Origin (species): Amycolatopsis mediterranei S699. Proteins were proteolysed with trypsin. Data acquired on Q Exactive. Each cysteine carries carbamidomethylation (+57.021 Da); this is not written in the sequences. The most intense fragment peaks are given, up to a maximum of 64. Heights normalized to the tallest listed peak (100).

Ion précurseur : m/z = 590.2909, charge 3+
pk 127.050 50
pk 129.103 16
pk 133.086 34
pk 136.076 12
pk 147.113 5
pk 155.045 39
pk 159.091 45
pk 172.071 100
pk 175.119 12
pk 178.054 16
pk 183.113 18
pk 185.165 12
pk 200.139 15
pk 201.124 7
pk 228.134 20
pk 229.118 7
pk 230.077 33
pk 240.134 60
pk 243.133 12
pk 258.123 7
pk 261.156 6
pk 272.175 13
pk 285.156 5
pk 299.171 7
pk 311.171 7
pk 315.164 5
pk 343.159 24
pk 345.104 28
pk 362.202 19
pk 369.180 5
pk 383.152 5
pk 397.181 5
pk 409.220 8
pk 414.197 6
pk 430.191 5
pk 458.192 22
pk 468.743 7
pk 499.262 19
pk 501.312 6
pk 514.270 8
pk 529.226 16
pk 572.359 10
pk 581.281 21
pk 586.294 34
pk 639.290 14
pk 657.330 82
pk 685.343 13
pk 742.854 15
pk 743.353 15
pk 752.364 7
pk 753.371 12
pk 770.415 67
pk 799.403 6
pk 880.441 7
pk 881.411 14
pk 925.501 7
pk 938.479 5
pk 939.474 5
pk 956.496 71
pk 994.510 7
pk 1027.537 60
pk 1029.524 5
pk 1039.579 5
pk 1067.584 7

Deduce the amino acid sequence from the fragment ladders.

Precursor m/z 590.2909, charge 3+, neutral mass 1767.851 Da.

Reading from the C-terminal end, the y series starts at water plus a proton (19.018):
y1 147.113: +128.095 = K
y2 261.156: +114.043 = N
y3 362.202: +101.046 = T
y4 499.262: +137.060 = H
y5 586.294: +87.032 = S
y6 657.330: +71.036 = A
y7 770.415: +113.085 = L/I
y8 956.496: +186.081 = W
y9 1027.537: +71.041 = A
Whole peptide (MH+) minus the last y ion: 741.32 = residues left unassigned

b ladder (N-terminus first), start = proton (1.007):
b2 172.071: +171.064 = a mass that would fit G + N
b3 285.156: +113.085 = L/I

The complement of y 1027.537 lies 457.17 from b 285.156: residues left unassigned

These singly charged ions give only part of the sequence: [171.064 Da]L[457.17 Da]AWLASHTNK. Any L could be I.

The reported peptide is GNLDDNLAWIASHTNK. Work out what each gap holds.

171.064 Da is GN, whose residues add up to 171.064.
457.17 Da is DDNL, whose residues add up to 457.181.
Total: 1767.854 Da calculated, 1767.851 Da from the precursor.

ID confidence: confident
Assigned peaks:
b2: 172.071
y6: 657.330
y8: 956.496
y7: 770.415
y9: 1027.537
imm W: 159.091
b2-NH3: 155.045
y5: 586.294
internal DN: 230.077
internal DDN: 345.104
internal NLD: 343.159
internal NLDD: 458.192
internal NL: 228.134
y3: 362.202
y4: 499.262
y1-H2O: 129.103
y13++ M+1: 743.353
y13++: 742.854
internal NL-CO: 200.139
y12++: 685.343
y9++: 514.270
internal IASH: 409.220
internal AW: 258.123
internal LD-CO: 201.124
internal NLA: 299.171
internal LD: 229.118
y2: 261.156
y14++: 799.403
internal DNLA: 414.197
y8-NH3: 939.474
b3: 285.156
y1: 147.113
y8-H2O: 938.479
b4-NH3: 383.152
internal ASHT: 397.181